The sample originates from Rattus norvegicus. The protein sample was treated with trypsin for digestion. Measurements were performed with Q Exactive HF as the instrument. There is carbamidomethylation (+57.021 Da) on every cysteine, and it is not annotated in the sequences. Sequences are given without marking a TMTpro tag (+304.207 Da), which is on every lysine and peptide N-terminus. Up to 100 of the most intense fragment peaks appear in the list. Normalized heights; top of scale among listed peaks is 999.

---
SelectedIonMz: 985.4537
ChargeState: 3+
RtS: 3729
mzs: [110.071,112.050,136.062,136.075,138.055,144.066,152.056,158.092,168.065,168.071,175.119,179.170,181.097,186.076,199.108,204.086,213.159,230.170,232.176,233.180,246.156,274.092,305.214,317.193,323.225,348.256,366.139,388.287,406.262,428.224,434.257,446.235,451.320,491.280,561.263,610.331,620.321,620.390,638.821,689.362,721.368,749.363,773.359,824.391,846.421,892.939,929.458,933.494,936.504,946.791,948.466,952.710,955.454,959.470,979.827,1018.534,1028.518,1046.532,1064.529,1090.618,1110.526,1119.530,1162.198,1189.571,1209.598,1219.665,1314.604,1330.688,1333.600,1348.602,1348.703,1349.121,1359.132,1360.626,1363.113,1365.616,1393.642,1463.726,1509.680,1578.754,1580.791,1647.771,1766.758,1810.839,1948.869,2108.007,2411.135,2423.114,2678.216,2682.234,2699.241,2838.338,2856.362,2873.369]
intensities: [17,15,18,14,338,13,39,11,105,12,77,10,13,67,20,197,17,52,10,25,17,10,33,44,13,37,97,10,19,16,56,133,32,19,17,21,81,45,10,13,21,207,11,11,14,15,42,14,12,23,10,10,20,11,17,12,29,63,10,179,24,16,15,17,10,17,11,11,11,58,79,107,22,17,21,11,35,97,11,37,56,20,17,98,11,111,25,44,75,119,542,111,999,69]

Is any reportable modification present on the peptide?
Yes, list phosphorylation on S9.

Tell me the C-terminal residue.
Arginine, R.

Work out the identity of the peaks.
- 175.119: y1 +R
- 246.156: y2 +A
- 317.193: y3 +A
- 446.235: y4 +E
- 561.263: y5 +D
- 1090.618: y7 +PK
- 1219.665: y8 +E
- 610.331: y8++
- 1348.703: y9 +E
- 1463.726: y10 +D
- 1578.754: y11 +D
- 434.257: b1 +E
- 491.280: b2 +G
- 620.321: b3 +E
- 749.363: b4 +E
- 846.421: b5 +P
- 1046.532: b7 +TV
- 1209.598: b8 +Y
- 158.092: y1-NH3
- 428.224: y4-H2O
- 1330.688: y9-H2O
- 1647.771: y12-H3PO4
- 824.391: y12-H3PO4++
- 1810.839: y13-H3PO4
- 955.454: y14-H3PO4++
- 2108.007: y16-H3PO4
- 2423.114: y19-H3PO4
- 929.458: b6-H2O
- 1028.518: b7-H2O
- 1393.642: b10-H3PO4
- 1766.758: b13-H3PO4
- 2411.135: b16-H3PO4
- 2682.234: b19-H3PO4
- 406.262: a1
- 721.368: a4
- 1018.534: a7
- 136.075: imm(Y)
- 305.214: whole tag

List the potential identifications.
EGEEPTVYS[+79.9663]DDEEPKDEAAR [high, 99%]